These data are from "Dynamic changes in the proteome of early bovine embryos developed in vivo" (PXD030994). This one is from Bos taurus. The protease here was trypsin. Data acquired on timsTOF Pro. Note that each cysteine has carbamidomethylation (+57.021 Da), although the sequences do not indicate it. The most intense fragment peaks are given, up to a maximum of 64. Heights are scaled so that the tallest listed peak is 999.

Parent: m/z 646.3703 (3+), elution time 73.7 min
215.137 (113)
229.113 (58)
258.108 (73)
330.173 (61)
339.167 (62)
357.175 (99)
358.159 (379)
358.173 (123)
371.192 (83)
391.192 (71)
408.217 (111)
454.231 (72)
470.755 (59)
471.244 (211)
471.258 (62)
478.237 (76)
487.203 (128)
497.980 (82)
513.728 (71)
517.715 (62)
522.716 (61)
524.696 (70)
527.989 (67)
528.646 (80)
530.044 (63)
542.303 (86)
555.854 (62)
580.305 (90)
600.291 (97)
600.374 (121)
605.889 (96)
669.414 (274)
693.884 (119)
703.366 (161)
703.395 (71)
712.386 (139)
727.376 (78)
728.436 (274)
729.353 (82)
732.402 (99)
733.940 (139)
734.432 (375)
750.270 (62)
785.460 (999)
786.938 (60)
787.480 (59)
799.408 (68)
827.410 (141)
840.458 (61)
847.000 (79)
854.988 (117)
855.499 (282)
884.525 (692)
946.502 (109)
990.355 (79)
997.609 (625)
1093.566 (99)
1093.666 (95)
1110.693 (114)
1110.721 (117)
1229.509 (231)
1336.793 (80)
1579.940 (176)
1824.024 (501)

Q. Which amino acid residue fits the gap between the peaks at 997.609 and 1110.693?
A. They sit 113.084 apart, and that matches leucine or isoleucine (L/I) (residue mass 113.084).

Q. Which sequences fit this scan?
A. LDEIEQVILVGGATRVPK (secure)

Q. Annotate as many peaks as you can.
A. 229.113: b_2, 258.108: int(EQ), 339.167: int(EQV-H2O), 357.175: int(EQV), 358.159: b_3, 371.192: int(IEQ), 471.244: b_4, 487.203: int(DEIE), 555.854: y_11++, 600.291: b_5, 600.374: y_5, 669.414: y_13++, 728.436: y_7, 733.940: y_14++, 785.460: y_8, 827.410: b_7, 854.988: y_16++, 884.525: y_9, 997.609: y_10, 1093.666: y_11-NH3, 1110.693: y_11, 1579.940: y_15, 1824.024: y_17

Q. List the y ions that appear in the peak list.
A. y5, y7, y8, y9, y10, y11, y13, y14, y15, y16 and y17.

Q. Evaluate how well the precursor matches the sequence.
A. Against the calculated m/z of 646.3737, the error is -5.3 ppm.